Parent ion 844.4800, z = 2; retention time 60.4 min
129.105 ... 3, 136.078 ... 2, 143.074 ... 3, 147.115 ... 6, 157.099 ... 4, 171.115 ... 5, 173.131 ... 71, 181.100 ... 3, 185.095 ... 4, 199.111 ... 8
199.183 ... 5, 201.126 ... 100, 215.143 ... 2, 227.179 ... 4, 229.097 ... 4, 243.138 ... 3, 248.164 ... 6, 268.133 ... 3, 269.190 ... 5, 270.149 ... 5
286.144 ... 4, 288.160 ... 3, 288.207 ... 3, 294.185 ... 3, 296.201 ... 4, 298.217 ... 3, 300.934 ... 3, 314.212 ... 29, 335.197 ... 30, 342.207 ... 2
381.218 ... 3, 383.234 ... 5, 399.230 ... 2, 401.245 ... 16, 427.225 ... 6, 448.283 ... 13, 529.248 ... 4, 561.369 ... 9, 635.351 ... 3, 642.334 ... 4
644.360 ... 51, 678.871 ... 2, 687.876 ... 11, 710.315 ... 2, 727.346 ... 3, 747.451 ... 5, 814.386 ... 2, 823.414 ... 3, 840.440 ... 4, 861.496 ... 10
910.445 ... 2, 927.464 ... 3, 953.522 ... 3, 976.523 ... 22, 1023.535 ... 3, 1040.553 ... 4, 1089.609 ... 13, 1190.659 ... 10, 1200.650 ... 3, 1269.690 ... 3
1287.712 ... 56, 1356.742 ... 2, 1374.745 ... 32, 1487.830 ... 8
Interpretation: SIISPTIDNWLISTK
Reliability: 0.99
Modifications: none
Elemental formula: C77H126N18O24
Monoisotopic mass: 1686.9192 Da
Precursor mass error: +15.5 ppm
Share of listed intensity explained: 88%
Source protein: DEAD-box ATP-dependent RNA helicase CshB (cshB, A0A2R8A1F1)
Position in protein: 213-227
Organism: Carnobacterium divergens
Observed mass: 1686.945 Da
Order taken from the database: S1-I2
Peak labels:
y_1-H2O 129.105
y_1 147.115
int SP-CO 157.099
int PT-CO 171.115
a_2 173.131
int PT-H2O 181.100
int SP 185.095
int PT 199.111
int II-CO 199.183
b_2 201.126
int TI 215.143
int II 227.179
y_2 248.164
int SPT-H2O 268.133
int SPT 286.144
b_3-H2O 296.201
b_3 314.212
y_3 335.197
b_4-H2O 383.234
int ISPT 399.230
b_4 401.245
int PTID 427.225
y_4 448.283
int IDNW 529.248
y_5 561.369
y_11-H2O^2 635.351
y_11^2 644.360
y_12-H2O^2 678.871
y_12^2 687.876
int PTIDNW 727.346
y_6 747.451
y_7 861.496
y_8 976.523
y_9 1089.609
y_10 1190.659
y_11-H2O 1269.690
y_11 1287.712
y_12-H2O 1356.742
y_12 1374.745
y_13 1487.830

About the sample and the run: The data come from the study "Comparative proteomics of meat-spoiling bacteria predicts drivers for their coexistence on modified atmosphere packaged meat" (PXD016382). The sample: material: bacterial cells; medium: meat simulation medium; time: exponential growth phase. The peptides come from proteins digested with trypsin. Data were collected with HCD fragmentation on Q Exactive HF-X.